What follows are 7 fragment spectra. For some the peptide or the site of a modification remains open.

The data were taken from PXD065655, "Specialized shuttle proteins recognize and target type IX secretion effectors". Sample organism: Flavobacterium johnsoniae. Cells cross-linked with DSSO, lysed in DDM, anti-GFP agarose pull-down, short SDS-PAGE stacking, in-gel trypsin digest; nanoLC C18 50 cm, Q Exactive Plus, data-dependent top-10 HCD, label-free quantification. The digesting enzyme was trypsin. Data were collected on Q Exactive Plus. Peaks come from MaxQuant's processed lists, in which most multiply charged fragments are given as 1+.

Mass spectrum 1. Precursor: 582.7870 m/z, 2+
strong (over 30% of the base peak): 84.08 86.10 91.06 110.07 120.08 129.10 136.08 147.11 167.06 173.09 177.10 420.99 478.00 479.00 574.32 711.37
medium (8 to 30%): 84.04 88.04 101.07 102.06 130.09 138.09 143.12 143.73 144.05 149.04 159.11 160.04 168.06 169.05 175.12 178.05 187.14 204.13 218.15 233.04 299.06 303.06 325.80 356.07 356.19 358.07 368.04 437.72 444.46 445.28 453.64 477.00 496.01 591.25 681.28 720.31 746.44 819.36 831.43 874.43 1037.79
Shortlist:
1) [Formyl]-YVYHEVQAK: good, 85%
Theoretical neutral mass: 1163.5611 Da
Cleavages seen: 7 of 8
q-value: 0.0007
Observed mass: 1163.559 Da
Peak labels: 129.10: y1-H2O | 136.08: Imm-Y | 84.08: Imm-K-NH3 | 147.11: y1 | 110.07: Imm-H | 711.37: y6 | 574.32: y5 | 130.09: y1-NH3 | 874.43: y7 | 720.31: b5 | 356.19: y6^2+ | 102.06: Imm-E | 84.04: Imm-E-H2O | 445.28: y4 | 819.36: b6 | 101.07: Imm-Q | 218.15: y2 | 591.25: b4 | 437.72: y7^2+

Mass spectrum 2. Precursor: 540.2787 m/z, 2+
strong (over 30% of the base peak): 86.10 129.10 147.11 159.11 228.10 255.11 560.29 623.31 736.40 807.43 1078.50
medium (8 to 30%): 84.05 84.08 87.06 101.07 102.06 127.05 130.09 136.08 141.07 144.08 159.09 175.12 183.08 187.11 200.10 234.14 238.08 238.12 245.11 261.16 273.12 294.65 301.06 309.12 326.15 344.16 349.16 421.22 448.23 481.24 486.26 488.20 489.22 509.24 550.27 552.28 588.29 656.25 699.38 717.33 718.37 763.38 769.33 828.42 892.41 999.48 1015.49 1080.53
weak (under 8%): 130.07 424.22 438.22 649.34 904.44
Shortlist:
1) [Carbamidomethyl]-NTAIAAGYNK: fair, 70%
Observed mass: 1078.543 Da
Peak labels: 623.31: y6 | 807.43: y8 | 86.10: Imm-L/I | 736.40: y7 | 129.10: y1-H2O | 255.11: b2-H2O | 147.11: y1 | 481.24: y4 | 136.08: Imm-Y | 84.08: Imm-K-NH3 | 273.12: b2 | 552.28: y5 | 261.16: y2 | 130.09: y1-NH3 | 144.08: a1 | 200.10: internal-AAG | 344.16: b3 | 326.15: b3-H2O | 87.06: Imm-N | 424.22: y3

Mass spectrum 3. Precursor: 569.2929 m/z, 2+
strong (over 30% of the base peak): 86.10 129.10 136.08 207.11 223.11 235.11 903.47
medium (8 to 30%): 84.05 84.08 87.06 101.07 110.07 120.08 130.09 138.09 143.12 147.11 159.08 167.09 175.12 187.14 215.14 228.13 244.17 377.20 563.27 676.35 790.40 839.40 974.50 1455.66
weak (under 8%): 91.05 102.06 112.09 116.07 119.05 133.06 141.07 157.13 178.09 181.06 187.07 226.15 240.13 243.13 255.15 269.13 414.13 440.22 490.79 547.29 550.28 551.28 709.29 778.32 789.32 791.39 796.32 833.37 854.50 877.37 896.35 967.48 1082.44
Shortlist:
1) YALNIE[Carbamidomethyl]TEK: fair, 75%
Observed mass: 1136.571 Da
Peak labels: 136.08: Imm-Y | 86.10: Imm-L/I | 207.11: a2 | 129.10: y1-H2O | 903.47: y7 | 235.11: b2 | 84.08: Imm-K-NH3 | 147.11: y1 | 790.40: y6 | 974.50: y8 | 84.05: Imm-E-H2O | 228.13: internal-LN | 676.35: y5 | 563.27: y4 | 87.06: Imm-N | 377.20: y3 | 130.09: y1-NH3 | 102.06: Imm-E

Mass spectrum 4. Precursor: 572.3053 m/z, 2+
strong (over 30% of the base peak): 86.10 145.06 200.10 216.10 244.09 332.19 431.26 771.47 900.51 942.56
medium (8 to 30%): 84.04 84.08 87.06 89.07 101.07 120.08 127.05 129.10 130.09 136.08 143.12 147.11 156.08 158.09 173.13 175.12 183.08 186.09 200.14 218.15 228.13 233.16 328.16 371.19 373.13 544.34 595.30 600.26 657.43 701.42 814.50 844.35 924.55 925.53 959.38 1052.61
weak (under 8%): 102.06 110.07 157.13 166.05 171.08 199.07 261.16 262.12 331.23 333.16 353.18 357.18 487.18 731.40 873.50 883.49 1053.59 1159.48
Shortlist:
1) D[Carbamidomethyl]AENLIVNAK: tentative, 45%
2) [Carbamidomethyl]-DAENLIVNAK: speculative, 25%
Observed mass: 1142.596 Da
Peak labels (first sequence): 216.10: a2 | 86.10: Imm-L/I | 244.09: b2 | 431.26: y4 | 900.51: y8 | 332.19: y3 | 771.47: y7 | 145.06: a1 | 544.34: y5 | 218.15: y2 | 129.10: y1-H2O | 147.11: y1 | 600.26: b5 | 657.43: y6 | 84.08: Imm-K-NH3 | 373.13: b3 | 84.04: Imm-E-H2O | 228.13: internal-NL | 87.06: Imm-N | 130.09: y1-NH3 | 186.09: internal-NA | 200.14: y2-H2O | 158.09: internal-NA-CO | 102.06: Imm-E | 487.18: b4 | 357.18: internal-ENL | 883.49: y8-NH3

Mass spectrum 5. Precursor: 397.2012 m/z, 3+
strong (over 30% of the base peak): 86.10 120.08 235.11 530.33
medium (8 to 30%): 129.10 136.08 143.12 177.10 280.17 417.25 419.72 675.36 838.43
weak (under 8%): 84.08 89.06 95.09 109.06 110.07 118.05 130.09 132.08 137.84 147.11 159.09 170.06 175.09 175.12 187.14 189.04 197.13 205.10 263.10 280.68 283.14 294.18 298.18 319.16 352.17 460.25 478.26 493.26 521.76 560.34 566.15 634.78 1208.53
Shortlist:
1) FGFYDLD[Carbamidomethyl]KK: fair, 65%
2) FGFYDLDK[Carbamidomethyl]K: speculative, 5%
Observed mass: 1188.582 Da
Peak labels (first sequence): 120.08: Imm-F | 86.10: Imm-L/I | 136.08: Imm-Y | 177.10: a2 | 838.43: y6 | 675.36: y5 | 129.10: y1-H2O | 419.72: y6^2+ | 84.08: Imm-K-NH3 | 205.10: b2 | 521.76: y8^2+ | 147.11: y1 | 130.09: y1-NH3 | 560.34: y4 | 280.68: y4^2+ | 493.26: y7^2+ | 352.17: b3

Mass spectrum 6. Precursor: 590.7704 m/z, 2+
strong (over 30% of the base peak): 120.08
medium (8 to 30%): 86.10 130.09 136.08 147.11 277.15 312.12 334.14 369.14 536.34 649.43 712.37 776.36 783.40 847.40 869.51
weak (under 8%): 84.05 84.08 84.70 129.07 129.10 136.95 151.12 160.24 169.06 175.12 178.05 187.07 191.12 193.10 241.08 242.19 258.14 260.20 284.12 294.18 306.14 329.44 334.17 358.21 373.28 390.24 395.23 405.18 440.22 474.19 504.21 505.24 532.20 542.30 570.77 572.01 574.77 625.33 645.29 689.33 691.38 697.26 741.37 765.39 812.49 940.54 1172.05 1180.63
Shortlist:
1) [Formyl]-SAFASM[Oxidation]FTFK: fair, 80%
2) S[Formyl]AFASM[Oxidation]FTFK: speculative, 5%
Observed mass: 1179.526 Da
Peak labels (first sequence): 120.08: Imm-F | 776.36: y6 | 147.11: y1 | 783.40: y7-CH4SO | 847.40: y7 | 334.14: b3 | 712.37: y6-CH4SO | 277.15: y2-NH3 | 130.09: y1-NH3 | 129.10: y1-H2O | 84.08: Imm-K-NH3 | 542.30: y4 | 294.18: y2 | 395.23: y3 | 306.14: a3 | 405.18: b4 | 625.33: y5-CH4SO | 169.06: b2-H2O | 187.07: b2 | 474.19: b5-H2O | 689.33: y5

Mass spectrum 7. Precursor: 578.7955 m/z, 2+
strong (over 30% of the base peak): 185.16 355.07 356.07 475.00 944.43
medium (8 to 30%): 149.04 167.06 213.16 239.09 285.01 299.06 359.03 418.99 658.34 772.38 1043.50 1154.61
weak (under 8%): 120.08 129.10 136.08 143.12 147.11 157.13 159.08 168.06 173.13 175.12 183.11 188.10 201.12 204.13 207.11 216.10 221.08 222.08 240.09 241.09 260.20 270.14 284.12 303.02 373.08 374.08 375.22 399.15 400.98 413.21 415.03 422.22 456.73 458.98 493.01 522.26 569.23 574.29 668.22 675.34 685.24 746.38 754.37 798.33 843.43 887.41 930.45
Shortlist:
1) IVGDNPE[Carbamidomethyl]DIK: fair, 70%
2) IVGDNPED[Carbamidomethyl]IK: speculative, 5%
Observed mass: 1155.576 Da
Peak labels (first sequence): 944.43: y8 | 185.16: a2 | 1043.50: y9 | 658.34: y5 | 213.16: b2 | 772.38: y6 | 129.10: y1-H2O | 399.15: internal-PE[Carbamidomethyl]D | 260.20: y2 | 147.11: y1 | 887.41: y7 | 375.22: y3 | 522.26: y9^2+ | 754.37: y6-H2O